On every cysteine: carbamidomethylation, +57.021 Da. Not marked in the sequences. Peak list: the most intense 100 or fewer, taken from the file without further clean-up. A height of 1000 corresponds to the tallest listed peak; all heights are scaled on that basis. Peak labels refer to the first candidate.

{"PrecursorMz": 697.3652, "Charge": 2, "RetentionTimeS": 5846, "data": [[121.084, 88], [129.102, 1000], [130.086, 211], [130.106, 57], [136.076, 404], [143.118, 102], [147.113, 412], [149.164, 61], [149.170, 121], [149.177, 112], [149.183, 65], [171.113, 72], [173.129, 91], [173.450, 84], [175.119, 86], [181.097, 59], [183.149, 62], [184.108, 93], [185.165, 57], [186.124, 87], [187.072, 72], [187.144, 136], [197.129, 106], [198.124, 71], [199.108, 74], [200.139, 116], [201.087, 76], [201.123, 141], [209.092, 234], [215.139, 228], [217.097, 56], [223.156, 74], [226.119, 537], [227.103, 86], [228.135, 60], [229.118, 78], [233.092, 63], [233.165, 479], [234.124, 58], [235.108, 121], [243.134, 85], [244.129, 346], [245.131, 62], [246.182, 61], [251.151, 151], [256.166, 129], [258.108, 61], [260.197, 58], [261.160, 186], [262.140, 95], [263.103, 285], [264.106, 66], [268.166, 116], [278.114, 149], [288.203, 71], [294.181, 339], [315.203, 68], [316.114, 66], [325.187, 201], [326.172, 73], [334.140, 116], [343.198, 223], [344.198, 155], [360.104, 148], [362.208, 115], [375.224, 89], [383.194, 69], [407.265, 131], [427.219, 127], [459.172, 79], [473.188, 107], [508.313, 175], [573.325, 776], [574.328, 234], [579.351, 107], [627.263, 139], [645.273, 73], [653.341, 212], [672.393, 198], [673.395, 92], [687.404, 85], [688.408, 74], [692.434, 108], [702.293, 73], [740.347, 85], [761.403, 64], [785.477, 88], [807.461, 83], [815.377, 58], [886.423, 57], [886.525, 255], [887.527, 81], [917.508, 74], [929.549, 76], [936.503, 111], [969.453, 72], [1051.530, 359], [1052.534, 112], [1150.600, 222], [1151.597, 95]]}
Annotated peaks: 147.113 y1 +K | 294.181 y2 +F | 407.265 y3 +L | 508.313 y4 +T | 579.351 y5 +A | 692.434 y6 +I | 807.461 y7 +D | 936.503 y8 +E | 1051.530 y9 +D | 1150.600 y10 +V | 244.129 b2 +DK | 343.198 b3 +V | 702.293 b6 +DED | 815.377 b7 +I | 886.423 b8 +A | 129.102 y1-H2O | 130.086 y1-NH3 | 226.119 b2-H2O | 227.103 b2-NH3 | 325.187 b3-H2O | 326.172 b3-NH3 | 969.453 b9-H2O | 315.203 a3 | 344.198 internal TLF-H2O | 360.104 internal DED | 362.208 internal TLF | 459.172 internal VDED | 473.188 internal DEDI | 130.106 y1-H2O M+1 | 245.131 b2 M+1 | 1052.534 y9 M+1 | 1151.597 y10 M+1
Best hit: DKVDEDIATLFK [high]
Modifications: none
Calculated mass: 1392.7137 Da
Mass error: +1.6 ppm
Matched intensity: 41%
Backbone bonds with an ion: 10 of 11
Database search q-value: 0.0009
Order not fixed by the main ion series: D1-K2

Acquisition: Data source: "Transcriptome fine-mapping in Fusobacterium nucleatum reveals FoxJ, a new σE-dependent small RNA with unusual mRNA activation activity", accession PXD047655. Sample organism: Fusobacterium nucleatum subsp. nucleatum ATCC 23726. Experimental condition: strain: ATCC 23726; material: cells; genome: NZ_CP028109.1. The peptides result from digestion with trypsin. Instrument: Orbitrap Fusion; fragmentation: HCD.